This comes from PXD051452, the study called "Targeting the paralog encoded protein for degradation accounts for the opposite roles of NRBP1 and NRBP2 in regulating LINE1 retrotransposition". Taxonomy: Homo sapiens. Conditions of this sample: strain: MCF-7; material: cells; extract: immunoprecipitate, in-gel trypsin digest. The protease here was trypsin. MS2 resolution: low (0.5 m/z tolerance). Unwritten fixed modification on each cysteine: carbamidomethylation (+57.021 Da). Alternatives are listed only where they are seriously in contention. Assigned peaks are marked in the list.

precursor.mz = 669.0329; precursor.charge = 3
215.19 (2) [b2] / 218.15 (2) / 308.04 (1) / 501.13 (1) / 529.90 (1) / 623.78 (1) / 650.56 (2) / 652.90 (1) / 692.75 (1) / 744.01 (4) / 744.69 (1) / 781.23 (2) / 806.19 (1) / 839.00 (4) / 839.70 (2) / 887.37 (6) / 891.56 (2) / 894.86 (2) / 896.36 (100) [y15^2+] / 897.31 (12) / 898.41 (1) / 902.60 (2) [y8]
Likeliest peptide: TLDW(kyn)EIVELTNKLLDAK
Confidence: 35%
Other candidates: none